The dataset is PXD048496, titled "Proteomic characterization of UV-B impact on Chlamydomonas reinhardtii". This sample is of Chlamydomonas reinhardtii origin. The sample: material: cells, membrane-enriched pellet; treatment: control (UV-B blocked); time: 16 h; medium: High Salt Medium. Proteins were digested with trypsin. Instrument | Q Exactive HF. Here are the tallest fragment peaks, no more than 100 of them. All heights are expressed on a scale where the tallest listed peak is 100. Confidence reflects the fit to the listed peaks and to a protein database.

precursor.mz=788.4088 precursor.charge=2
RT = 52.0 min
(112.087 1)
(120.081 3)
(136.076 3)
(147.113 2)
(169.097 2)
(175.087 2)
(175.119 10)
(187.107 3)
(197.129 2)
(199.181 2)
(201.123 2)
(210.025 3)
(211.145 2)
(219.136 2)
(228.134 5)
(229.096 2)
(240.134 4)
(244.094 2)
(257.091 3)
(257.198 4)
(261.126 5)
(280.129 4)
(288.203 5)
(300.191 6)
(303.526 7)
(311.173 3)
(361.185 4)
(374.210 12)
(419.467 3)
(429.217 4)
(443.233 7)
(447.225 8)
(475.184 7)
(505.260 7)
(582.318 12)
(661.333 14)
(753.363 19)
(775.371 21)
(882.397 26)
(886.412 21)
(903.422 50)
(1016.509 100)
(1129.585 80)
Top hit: SVLM[Oxidation]LLQNANTAER - 0.99
Modified residues: oxidation on M4
Precursor mass error: -3.5 ppm
Intensity explained: 69%
Bonds covered: 8 of 13
Measured neutral mass: 1574.803 Da
Stretches of unproven order: S1-V2, A9-E13
Identified fragments: 1016.51 y_9 | 1129.59 y_10 | 903.42 y_8 | 775.37 y_7 | 886.41 y_8-NH3 | 661.33 y_6 | 374.21 int. LM[Oxidation]L | 175.12 y_1 | 447.23 b_4 | 300.19 b_3 | 261.13 int. LM[Oxidation] | 429.22 b_4-H2O | 187.11 b_2 | 169.10 b_2-H2O | 112.09 R-NH3 immonium